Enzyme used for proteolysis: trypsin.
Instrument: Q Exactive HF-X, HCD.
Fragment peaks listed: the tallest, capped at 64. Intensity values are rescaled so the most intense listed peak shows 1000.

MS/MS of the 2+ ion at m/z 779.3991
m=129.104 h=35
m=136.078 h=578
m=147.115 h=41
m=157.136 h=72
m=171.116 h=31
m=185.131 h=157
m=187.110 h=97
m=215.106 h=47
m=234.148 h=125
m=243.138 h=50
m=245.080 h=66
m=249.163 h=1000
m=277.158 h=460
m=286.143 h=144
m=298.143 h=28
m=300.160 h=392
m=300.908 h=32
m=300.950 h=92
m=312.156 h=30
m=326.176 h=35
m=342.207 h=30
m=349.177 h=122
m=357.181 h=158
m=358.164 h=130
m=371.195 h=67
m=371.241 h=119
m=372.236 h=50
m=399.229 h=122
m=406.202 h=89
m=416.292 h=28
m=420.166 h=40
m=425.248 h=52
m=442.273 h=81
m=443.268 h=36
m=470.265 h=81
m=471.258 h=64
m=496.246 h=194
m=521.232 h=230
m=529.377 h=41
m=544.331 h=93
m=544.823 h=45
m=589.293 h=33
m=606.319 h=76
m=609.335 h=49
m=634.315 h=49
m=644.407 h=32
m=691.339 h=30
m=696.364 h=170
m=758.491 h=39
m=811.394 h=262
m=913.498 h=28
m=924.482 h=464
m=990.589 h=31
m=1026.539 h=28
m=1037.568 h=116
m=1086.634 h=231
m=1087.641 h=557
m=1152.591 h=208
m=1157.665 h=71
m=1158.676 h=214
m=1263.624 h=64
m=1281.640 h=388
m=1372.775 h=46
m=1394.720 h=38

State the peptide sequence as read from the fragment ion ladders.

The precursor at m/z 779.3991 with charge 2+ has a neutral mass of 1556.784 Da.

y ladder, starting at 19.018 for water plus a proton, read from the C-terminus:
y1 147.115: +128.097 = K
y2 234.148: +87.033 = S
y3 349.177: +115.029 = D
y4 496.246: +147.069 = F
y5 609.335: +113.089 = L/I
y6 696.364: +87.029 = S
y7 811.394: +115.030 = D
y8 924.482: +113.088 = L/I
y9 1037.568: +113.086 = L/I
y10 1152.591: +115.023 = D
y11 1281.640: +129.049 = E
y12 1394.720: +113.080 = L/I
MH+ exceeds the last y ion by 163.07, corresponding to Y

Beginning at a proton (1.007), read the b ions from the N-terminus:
b2 277.158: +276.151 = maybe L/I + Y; order not shown
b3 406.202: +129.044 = E
b4 521.232: +115.030 = D
b5 634.315: +113.083 = L/I

Result: YLEDILDSIFDSK, 1556.761 Da (calculated). The masses do not tell L from I, so that choice is not read from the ladders.

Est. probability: 0.99
Interpreted peaks:
249.163	a2
136.078	immonium Y
924.482	y8
277.158	b2
1281.640	y11
811.394	y7
521.232	b4
1152.591	y10
496.246	y4
696.364	y6
358.164	internal LED
234.148	y2
349.177	y3
1037.568	y9
406.202	b3
606.319	a5
245.080	internal ED
1263.624	y11-H2O
243.138	internal LE
609.335	y5
634.315	b5
147.115	y1
1394.720	y12
129.104	y1-H2O
342.207	internal DIL
Probable second peptide in the scan: LADVAPTMLDLLGVK/2 at m/z 778.45, with b2 185.131, b3 300.160, b4 399.229, y4 416.292, b5 470.265, y5 529.377, y6 644.407, y10 1086.634